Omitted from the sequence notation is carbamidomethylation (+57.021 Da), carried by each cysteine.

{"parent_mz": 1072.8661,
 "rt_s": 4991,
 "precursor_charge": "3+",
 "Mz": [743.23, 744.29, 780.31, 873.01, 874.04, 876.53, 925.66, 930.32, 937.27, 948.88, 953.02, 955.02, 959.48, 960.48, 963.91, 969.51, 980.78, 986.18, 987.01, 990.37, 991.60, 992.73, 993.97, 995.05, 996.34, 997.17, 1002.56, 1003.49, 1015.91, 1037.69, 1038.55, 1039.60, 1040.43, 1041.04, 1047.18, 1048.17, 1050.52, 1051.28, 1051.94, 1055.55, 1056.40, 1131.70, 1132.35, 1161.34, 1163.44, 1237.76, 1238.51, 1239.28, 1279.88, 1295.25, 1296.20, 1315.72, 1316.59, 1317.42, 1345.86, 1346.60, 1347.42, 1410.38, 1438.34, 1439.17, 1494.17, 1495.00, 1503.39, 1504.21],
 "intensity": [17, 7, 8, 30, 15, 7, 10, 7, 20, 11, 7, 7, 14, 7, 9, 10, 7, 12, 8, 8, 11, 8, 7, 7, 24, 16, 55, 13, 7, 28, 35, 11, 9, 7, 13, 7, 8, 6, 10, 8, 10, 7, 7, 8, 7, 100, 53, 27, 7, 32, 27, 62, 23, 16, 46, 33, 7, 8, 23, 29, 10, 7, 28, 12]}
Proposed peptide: VIEGQTDPDYQLLGQRLEGLDTDWDALR, probability 90%
Chemical formula: C140H218N38O49
Share of listed intensity explained: 35%
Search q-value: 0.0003
Matched peaks:
743.23,b7
744.29,b7 isotope
873.01,y15 2+
876.53,y7
955.02,b17-H2O 2+
963.91,b17 2+
986.18,y17 2+
991.60,y8
992.73,y8 isotope
1002.56,y26 3+
1041.04,y18-H2O 2+
1050.52,y18 2+
1131.70,y19 2+
1237.76,y21 2+
1295.25,y22 2+
1345.86,y23 2+
1438.34,y25 2+

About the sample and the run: Digest: trypsin. MS2 fragmentation method: CID. Fragment masses are of low resolution, good to about 0.5 m/z.